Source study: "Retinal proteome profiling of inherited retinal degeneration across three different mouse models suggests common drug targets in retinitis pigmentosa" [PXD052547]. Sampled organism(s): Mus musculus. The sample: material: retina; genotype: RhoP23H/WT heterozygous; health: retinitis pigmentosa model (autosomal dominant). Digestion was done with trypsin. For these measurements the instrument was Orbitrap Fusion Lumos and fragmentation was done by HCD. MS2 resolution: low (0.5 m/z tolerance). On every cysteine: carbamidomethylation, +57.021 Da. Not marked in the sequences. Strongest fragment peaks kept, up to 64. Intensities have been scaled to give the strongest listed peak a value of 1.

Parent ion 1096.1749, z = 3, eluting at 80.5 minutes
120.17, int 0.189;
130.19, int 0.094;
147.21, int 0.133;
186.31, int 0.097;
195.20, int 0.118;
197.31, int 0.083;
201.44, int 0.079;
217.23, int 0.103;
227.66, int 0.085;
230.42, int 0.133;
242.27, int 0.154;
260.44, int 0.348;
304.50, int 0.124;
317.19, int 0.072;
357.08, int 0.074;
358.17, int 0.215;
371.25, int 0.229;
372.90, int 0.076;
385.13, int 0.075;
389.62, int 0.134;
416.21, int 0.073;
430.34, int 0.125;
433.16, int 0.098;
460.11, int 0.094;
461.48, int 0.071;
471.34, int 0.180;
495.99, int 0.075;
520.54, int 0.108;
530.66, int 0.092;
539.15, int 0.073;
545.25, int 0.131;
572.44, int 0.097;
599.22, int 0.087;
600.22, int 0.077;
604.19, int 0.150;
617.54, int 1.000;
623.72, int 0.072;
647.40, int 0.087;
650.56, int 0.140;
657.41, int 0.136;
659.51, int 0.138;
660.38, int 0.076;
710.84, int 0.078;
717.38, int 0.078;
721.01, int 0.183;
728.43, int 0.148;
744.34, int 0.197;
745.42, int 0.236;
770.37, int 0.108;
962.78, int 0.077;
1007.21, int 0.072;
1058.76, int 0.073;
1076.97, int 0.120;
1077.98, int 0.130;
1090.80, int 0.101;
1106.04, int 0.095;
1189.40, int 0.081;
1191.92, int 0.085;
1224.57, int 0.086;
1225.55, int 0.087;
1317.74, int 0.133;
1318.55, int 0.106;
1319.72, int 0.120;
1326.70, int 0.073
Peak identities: 147.21 (y1), 260.44 (y2), 520.54 (y4), 617.54 (y5), 745.42 (y6), 1317.74 (y11), 659.51 (y11²⁺), 195.20 (b2), 471.34 (b4), 572.44 (b5), 744.34 (b7), 372.90 (b7²⁺), 495.99 (b9²⁺), 1224.57 (b11), 721.01 (b13²⁺), 770.37 (b14²⁺), 130.19 (y1-NH3), 242.27 (y2-H2O), 371.25 (y3-H2O), 728.43 (y6-NH3), 1058.76 (y9-H2O), 1189.40 (y21-H2O²⁺ or y10), 120.17 (immonium F), 1318.55 (y11 isotope)
Sequences that fit:
1) HGFETGDFVSFSEVQGMIQLNGCQPMEIK at M+1 [85%]
Chemical formula: C143H217N37O46S3 | Cleavages seen: 14 of 28 | Taxon: Mus musculus | Precursor neutral mass: 3285.503 Da (M+1 peak) | Residues whose order the peaks leave open: H1-G2, F3-E4, G6-D7, F8-V9, S10-F11, S12-E13, Q15-I18, Q19-C23, M26-E27